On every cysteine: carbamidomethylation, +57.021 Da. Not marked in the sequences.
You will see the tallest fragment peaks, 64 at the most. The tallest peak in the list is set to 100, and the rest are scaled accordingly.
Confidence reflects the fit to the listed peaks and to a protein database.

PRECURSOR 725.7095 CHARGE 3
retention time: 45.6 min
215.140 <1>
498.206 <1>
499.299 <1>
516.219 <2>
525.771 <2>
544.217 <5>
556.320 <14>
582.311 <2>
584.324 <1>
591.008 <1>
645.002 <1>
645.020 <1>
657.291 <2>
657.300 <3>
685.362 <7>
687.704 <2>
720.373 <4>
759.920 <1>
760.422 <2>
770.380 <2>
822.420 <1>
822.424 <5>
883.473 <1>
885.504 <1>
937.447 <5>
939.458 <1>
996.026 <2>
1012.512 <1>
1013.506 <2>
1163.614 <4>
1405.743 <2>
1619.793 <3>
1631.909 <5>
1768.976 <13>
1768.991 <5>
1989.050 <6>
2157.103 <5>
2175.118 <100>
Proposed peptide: DAGYHLLIELIDHEGPQVR
P(correct): 99%
Also possible: none
Elemental formula: C97H151N27O30; Calculated monoisotopic mass: 2174.1120 Da; Matched intensity: 83%; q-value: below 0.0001; Precursor neutral mass: 2174.107 Da; Order taken from the database: D1-A2, G3-Y4, P16-R19
Peak identities:
2175.118,precursor+
556.320,y5+
1768.976,y15+
685.362,y6+
1989.050,y17+
937.447,y8+
1631.909,y14+
544.217,b5+
1163.614,y10+
1619.793,b14+
657.300,b6+
1405.743,y12+
770.380,b7+
582.311,y10++
525.771,y9++
760.422,y13++ isotope
516.219,a5+
499.299,y4+
1012.512,b9+
759.920,y13++
883.473,b8+
822.420,y7+

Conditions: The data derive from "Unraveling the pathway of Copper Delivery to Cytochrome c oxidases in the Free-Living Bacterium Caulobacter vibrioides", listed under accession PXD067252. The sample was prepared from Caulobacter vibrioides NA1000. Recorded for this sample: strain: NA1000; material: whole cells. Enzyme used for proteolysis: trypsin. Spectra were acquired on timsTOF Pro.